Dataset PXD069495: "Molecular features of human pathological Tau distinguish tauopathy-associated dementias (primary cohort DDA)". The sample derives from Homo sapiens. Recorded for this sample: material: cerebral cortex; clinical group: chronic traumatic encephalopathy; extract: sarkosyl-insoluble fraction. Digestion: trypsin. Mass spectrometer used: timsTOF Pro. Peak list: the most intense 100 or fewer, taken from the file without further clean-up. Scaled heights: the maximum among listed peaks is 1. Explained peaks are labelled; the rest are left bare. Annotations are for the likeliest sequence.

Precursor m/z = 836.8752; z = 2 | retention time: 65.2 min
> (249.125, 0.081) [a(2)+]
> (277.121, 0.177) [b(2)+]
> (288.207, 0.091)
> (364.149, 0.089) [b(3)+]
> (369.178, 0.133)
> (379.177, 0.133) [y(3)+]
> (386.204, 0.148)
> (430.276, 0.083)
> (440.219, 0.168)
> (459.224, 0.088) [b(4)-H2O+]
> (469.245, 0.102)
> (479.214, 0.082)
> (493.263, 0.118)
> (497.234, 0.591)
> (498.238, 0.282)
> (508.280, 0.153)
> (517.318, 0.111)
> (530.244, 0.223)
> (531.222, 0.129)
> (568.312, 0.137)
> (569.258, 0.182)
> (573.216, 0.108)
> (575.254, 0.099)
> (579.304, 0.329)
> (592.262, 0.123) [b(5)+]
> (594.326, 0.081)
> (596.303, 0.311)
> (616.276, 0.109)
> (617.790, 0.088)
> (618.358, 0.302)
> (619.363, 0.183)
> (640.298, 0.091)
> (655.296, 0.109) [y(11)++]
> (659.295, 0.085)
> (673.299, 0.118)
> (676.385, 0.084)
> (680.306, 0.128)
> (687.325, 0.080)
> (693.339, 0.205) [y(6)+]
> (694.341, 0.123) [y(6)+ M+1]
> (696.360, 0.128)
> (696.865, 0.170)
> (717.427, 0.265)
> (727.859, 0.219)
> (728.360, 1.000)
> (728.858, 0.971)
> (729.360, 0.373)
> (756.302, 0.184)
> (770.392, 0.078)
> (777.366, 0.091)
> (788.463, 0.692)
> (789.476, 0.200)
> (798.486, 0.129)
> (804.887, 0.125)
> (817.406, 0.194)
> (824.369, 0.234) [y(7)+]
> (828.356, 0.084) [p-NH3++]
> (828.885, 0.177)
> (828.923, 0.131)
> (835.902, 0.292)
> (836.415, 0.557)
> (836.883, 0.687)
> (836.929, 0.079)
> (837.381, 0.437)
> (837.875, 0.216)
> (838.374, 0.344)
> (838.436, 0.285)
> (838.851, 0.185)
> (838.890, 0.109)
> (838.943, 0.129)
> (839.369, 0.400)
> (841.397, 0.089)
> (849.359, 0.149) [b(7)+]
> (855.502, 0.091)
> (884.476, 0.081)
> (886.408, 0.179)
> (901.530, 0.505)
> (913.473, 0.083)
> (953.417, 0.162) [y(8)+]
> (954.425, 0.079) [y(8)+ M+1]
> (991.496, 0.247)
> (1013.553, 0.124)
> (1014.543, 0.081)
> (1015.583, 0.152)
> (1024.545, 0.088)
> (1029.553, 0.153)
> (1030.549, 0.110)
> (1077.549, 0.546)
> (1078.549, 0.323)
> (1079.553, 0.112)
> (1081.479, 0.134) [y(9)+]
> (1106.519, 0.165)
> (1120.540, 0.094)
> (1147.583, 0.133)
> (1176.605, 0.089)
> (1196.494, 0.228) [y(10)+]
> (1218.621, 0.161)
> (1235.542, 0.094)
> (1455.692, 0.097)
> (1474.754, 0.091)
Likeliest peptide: FESLDQEMNSLM(+15.99)GR (probable)
Modified residues: oxidation on M12
Elemental formula: C68H109N19O26S2
Theoretical neutral mass: 1671.7233 Da
Error: +7.5 ppm
Share of listed intensity explained: 11%
Bond coverage: 8 of 13
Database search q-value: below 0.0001
Source protein: Spectrin beta chain, non-erythrocytic 4 (SPTBN4, Q9H254)
Protein positions: 923-936
Species: Homo sapiens
Precursor neutral mass: 1671.736 Da
Order taken from the database: F1-E2, N9-L11, M12-R14